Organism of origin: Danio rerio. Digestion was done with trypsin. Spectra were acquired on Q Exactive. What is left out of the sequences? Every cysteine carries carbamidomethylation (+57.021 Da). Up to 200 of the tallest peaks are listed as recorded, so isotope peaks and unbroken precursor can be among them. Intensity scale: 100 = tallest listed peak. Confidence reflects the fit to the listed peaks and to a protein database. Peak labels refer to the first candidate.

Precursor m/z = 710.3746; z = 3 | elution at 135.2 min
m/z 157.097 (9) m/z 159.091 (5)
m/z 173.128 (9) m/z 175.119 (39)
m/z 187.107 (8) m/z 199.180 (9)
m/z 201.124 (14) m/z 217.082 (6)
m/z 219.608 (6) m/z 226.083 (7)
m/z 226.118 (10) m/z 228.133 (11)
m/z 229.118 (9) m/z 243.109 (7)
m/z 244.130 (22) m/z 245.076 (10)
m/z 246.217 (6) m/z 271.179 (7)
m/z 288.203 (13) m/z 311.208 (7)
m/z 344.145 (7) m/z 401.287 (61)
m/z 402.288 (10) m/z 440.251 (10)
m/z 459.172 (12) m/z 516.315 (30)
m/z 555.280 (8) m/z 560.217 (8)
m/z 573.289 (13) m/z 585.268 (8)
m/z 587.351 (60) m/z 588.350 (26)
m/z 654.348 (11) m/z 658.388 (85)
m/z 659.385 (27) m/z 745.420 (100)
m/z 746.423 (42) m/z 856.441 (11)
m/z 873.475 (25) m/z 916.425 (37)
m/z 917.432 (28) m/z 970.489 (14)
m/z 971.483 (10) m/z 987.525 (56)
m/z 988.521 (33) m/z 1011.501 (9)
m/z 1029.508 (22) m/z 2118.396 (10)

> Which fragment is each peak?
745.42  y7
658.39  y6
401.29  y3
587.35  y5
987.53  y9
746.42  y7 13C
175.12  y1
916.43  b9
988.52  y9 13C
516.32  y4
917.43  b9 13C
659.39  y6 13C
588.35  y5 13C
873.48  y8
1029.51  b10
244.13  b3
201.12  int. SL
970.49  y9-NH3
288.20  y2
573.29  b6
459.17  int. DVED
654.35  b7-H2O
228.13  int. LN
402.29  y3 13C
440.25  b5-H2O
226.12  b3-H2O
245.08  int. ED
229.12  int. VE
1011.50  b10-H2O
173.13  int. SL-CO
157.10  b2
555.28  b6-H2O
243.11  int. NQ
344.15  int. DVE
271.18  y2-NH3
217.08  int. TD

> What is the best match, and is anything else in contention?
1. VGSLTDVEDILNQSAADILR (0.99)

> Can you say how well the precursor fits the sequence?
The expected m/z is 710.3743, making the error +0.4 ppm.

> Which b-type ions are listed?
b2, b3, b6, b9 and b10.

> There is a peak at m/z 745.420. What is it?
At m/z 745.420 the ion is y7, which denotes the last 7 residues (SAADILR), charge 1+.

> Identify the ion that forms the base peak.
m/z 745.420 is y7: the last 7 residues (SAADILR), charge 1+.